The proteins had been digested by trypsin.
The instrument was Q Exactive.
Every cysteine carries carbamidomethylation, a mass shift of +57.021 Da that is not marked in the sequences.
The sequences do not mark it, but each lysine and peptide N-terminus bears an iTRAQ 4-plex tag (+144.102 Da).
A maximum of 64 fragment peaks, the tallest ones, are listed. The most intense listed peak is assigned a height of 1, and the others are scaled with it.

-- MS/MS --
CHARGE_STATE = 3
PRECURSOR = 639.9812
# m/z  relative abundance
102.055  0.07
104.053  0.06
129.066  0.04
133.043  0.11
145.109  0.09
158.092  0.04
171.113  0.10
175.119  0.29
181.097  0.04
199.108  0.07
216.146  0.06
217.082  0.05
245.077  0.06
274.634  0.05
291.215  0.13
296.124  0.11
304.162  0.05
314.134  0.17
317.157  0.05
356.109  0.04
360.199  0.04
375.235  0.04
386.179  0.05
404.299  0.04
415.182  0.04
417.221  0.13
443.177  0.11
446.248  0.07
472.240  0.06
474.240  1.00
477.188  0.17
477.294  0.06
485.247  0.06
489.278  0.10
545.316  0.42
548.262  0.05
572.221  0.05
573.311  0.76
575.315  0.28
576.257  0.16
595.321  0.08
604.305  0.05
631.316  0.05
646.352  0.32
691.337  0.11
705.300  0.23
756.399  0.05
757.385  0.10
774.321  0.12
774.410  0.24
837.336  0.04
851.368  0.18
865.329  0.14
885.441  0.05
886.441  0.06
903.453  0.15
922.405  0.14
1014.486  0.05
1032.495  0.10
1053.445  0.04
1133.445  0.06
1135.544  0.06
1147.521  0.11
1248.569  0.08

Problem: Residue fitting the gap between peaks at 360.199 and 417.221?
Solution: Gap of 57.022 observed, consistent with residue mass 57.021 for glycine (G).

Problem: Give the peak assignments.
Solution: 102.055 = immonium E, 145.109 = cleaved tag, 158.092 = y1-NH3, 171.113 = internal GL, 175.119 = y1, 181.097 = internal PT-H2O, 199.108 = internal PT, 216.146 = b1, 217.082 = internal TD, 245.077 = internal DE, 296.124 = internal PTD-H2O, 304.162 = y2, 314.134 = internal PTD, 360.199 = b3, 417.221 = b4, 443.177 = internal PTDE, 446.248 = a5, 474.240 = b5, 545.316 = a6, 572.221 = internal PTDEE, 573.311 = b6, 575.315 = y5, 646.352 = y6, 756.399 = y7-H2O, 757.385 = y7-NH3, 774.410 = y7, 885.441 = y8-H2O, 886.441 = b9, 903.453 = y8, 1014.486 = y9-H2O, 1032.495 = y9, 1147.521 = y10, 1248.569 = y11

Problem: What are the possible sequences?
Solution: ASGGGVPTDEEQATGLER
P(correct): 0.99

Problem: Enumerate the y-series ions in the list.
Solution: y1, y2, y5, y6, y7, y8, y9, y10 and y11.

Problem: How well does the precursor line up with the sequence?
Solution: Calculated m/z: 639.9805; error: +1.1 ppm.

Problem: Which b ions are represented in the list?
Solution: b1, b3, b4, b5, b6 and b9.

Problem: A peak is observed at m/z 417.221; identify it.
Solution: m/z: 417.221 | Ion: b4 | Description: the first 4 residues (ASGG), charge 1+